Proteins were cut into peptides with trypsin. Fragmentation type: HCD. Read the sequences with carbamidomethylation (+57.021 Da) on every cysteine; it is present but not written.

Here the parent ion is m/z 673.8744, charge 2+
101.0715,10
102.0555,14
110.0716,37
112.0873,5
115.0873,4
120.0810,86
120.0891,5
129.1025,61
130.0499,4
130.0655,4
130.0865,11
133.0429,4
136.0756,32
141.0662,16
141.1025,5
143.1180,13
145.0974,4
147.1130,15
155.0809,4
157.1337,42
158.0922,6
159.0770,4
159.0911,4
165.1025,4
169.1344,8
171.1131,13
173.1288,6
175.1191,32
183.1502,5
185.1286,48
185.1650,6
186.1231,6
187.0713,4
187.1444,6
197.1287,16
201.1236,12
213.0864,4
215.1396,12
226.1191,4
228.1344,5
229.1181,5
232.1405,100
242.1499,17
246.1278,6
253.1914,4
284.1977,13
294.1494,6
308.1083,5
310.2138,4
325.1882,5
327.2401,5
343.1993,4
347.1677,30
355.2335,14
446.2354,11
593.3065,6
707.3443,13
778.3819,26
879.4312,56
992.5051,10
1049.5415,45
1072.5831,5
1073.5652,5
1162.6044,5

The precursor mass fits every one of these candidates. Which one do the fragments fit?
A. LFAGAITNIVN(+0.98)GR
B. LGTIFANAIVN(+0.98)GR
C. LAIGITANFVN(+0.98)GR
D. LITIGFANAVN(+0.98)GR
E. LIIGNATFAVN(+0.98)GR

It's C: LAIGITANFVN(+0.98)GR.

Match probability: 99%
Peaks accounted for: 232.1405 -> y(2)+; 120.0810 -> immonium F; 879.4312 -> y(8)+; 185.1286 -> b(2)+; 1049.5415 -> y(10)+; 157.1337 -> a(2)+; 175.1191 -> y(1)+; 347.1677 -> y(3)+; 778.3819 -> y(7)+; 242.1499 -> internal AIG; 197.1287 -> internal IT-H2O; 355.2335 -> b(4)+; 143.1180 -> internal IG-CO; 284.1977 -> internal IGI; 171.1131 -> internal IG; 707.3443 -> y(6)+; 215.1396 -> internal IT; 446.2354 -> y(4)+; 992.5051 -> y(9)+; 158.0922 -> y(1)-NH3+; 593.3065 -> y(5)+; 187.1444 -> internal IT-CO; 327.2401 -> a(4)+; 112.0873 -> immonium R-NH3; 343.1993 -> internal GITA